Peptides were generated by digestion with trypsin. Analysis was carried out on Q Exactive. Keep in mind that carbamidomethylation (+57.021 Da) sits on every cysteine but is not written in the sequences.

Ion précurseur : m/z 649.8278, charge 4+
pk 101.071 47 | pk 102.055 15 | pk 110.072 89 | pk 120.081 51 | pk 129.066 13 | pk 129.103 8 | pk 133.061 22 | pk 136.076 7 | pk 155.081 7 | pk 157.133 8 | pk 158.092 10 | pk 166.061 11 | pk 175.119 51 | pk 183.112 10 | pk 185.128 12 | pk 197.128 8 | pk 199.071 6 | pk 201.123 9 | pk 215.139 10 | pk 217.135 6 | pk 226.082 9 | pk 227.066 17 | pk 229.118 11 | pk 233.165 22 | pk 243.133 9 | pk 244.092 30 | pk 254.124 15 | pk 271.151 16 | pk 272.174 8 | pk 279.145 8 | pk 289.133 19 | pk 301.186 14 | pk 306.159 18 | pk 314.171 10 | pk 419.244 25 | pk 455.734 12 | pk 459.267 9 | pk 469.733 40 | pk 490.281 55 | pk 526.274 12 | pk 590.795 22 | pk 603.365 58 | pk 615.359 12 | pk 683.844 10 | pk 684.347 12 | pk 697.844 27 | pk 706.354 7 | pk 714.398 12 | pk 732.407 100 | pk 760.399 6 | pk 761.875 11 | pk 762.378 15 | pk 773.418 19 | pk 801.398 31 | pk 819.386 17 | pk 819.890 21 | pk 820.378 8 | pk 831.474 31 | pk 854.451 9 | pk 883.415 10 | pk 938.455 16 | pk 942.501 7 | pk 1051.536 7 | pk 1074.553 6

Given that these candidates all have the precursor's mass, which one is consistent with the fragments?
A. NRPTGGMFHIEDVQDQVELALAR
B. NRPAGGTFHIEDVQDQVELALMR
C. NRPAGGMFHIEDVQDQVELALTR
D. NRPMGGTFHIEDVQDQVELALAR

Answer: B, NRPAGGTFHIEDVQDQVELALMR. Totals of matched b and y ions: 3 for A, 19 for B, 2 for C and 2 for D.

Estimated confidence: 99%
Peak assignments: 732.407 (y6), 110.072 (H immonium), 603.365 (y5), 490.281 (y4), 175.119 (y1), 120.081 (F immonium), 101.071 (Q immonium), 469.733 (b9^2), 831.474 (y7), 801.398 (b8), 244.092 (int(QD)), 697.844 (b13^2), 419.244 (y3), 590.795 (b11^2), 819.890 (b15^2 M+1), 289.133 (y2-17), 306.159 (y2), 819.386 (b15^2), 271.151 (b2), 938.455 (b9), 102.055 (E immonium), 762.378 (b14^2 M+1), 254.124 (b2-17), 129.066 (int(AG)), 526.274 (b10^2), 714.398 (y6-18), 185.128 (int(LA)), 761.875 (b14^2), 229.118 (int(VE)), 215.139 (int(IE-28)), 883.415 (b16^2), 314.171 (int(ELA)), 158.092 (y1-17), 201.123 (int(VE-28)), 243.133 (int(IE)), 157.133 (int(LA-28)), 1051.536 (b10), 942.501 (y8-17), 1074.553 (y9)